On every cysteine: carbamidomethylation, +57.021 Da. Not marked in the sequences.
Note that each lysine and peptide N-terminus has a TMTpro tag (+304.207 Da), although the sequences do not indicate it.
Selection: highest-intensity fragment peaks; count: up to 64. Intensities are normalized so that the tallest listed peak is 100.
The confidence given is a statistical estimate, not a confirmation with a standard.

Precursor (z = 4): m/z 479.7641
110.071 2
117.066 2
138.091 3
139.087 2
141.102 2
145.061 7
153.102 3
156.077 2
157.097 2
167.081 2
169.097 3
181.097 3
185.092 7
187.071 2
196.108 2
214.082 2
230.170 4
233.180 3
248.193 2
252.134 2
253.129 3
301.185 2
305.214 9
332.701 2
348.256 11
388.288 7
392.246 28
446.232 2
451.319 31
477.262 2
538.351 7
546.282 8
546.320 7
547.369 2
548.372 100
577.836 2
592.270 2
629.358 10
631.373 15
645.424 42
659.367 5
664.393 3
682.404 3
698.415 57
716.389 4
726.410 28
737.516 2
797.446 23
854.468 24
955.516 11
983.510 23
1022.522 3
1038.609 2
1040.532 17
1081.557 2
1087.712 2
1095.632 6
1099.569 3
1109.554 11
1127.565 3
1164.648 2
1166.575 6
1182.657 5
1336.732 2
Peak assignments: 451.319 = y1 +K, 548.372 = y2 +P, 645.424 = y3 +P, 392.246 = b1 +S, 546.320 = b3 +PG, 629.358 = b4 +T[Dehydrated], 726.410 = b5 +P, 797.446 = b6 +A, 854.468 = b7 +G, 983.510 = b8 +E, 1040.532 = b9 +G, 1127.565 = b10 +S, 1022.522 = b9-H2O, 1109.554 = b10-H2O, 1166.575 = b11-H2O, 698.415 = a5, 955.516 = a8, 1099.569 = a10, 117.066 = int. GS-CO, 141.102 = int. PA-CO, 145.061 = int. GS, 153.102 = int. T[Dehydrated]P-CO, 157.097 = int. SP-CO, 167.081 = int. SP-H2O, 169.097 = int. PA, 181.097 = int. T[Dehydrated]P, 185.092 = int. SP, 187.071 = int. GE, 252.134 = int. T[Dehydrated]PA, 305.214 = intact tag
Putative IDs:
1. SPGT[Dehydrated]PAGEGSGSPPK - 0.85
Mods: dehydration on T4
Chemical formula: C71[13C]14H136N18[15N]4O27
Calculated monoisotopic mass: 1915.0296 Da
Matched intensity: 79%
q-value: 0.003
Protein: Alpha-adducin (Add1, Q63028)
Taxon: Rattus norvegicus
Order taken from the database: P2-G3, G11-S12

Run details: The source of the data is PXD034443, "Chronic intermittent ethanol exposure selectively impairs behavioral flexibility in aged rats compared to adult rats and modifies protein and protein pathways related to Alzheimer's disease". Biological source: Rattus norvegicus. Conditions of this sample: material: hippocampus; time: aged (70 weeks old at start); extract: phosphopeptide enrichment; tmt mix: ethanol gavage and water gavage rats; fraction: 5. Peptides were generated by digestion with trypsin. Spectra from Q Exactive HF.